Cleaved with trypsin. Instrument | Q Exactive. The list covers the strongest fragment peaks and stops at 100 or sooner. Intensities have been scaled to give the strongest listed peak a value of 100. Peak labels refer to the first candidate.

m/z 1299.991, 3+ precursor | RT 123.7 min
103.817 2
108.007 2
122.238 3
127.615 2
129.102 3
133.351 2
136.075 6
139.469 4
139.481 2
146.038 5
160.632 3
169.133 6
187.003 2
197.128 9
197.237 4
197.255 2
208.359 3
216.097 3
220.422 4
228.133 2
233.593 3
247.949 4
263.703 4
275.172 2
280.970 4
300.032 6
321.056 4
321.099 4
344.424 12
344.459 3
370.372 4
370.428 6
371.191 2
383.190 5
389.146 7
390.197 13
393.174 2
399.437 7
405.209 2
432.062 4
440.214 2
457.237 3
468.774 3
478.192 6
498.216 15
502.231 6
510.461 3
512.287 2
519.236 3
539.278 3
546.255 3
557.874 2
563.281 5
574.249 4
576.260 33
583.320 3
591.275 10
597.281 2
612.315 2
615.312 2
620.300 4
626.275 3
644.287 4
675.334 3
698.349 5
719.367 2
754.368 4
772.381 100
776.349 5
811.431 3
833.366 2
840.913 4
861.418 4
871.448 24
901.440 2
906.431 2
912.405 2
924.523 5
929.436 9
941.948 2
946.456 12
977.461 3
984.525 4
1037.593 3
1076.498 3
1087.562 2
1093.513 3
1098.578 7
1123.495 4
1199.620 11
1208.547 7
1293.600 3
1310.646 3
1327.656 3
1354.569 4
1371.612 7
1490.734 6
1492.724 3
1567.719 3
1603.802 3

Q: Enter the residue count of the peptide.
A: Residue count: 35.

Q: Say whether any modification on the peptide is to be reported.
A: Negative.

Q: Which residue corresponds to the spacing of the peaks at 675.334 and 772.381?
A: With a residue mass of 97.053, proline (P) matches the gap of 97.047.

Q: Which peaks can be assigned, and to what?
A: {"y2 +QK": 275.172, "y3 +D": 390.197, "y4 +E": 519.236, "y5 +G": 576.260, "y6 +V": 675.334, "y7 +P": 772.381, "y8 +V": 871.448, "y9 +L": 984.525, "y10 +N": 1098.578, "y11 +T": 1199.620, "y12 +Q": 1327.656, "y13 +Y": 1490.734, "y14 +L": 1603.802, "b4": 478.192, "b5 +I": 591.275, "b7 +NA": 776.349, "b8 +G": 833.366, "b9 +L": 946.456, "b10 +F": 1093.513, "b11 +D": 1208.547, "b12 +Y": 1371.612, "b14 +PV": 1567.719, "y1-18": 129.102, "y7-18": 754.368, "y12-17": 1310.646, "b5-17": 574.249, "b9-17": 929.436, "b10-17": 1076.498, "b12-17": 1354.569, "a5": 563.281, "internal PV-28": 169.133, "internal PV": 197.128, "internal TN": 216.097, "internal NI": 228.133, "internal AADI": 371.191, "internal PVGE": 383.190, "internal MAAD": 389.146, "internal YQT": 393.174, "internal LYQ": 405.209, "internal QTNL": 457.237, "internal PVGED": 498.216, "internal PVLMA": 512.287, "internal PVLMAA": 583.320, "internal PVGEDQ": 626.275, "imm(Y)": 136.075}

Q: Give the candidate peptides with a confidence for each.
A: YAENINAGLFDYPVLMAADILLYQTNLVPVGEDQK (confidence 99%)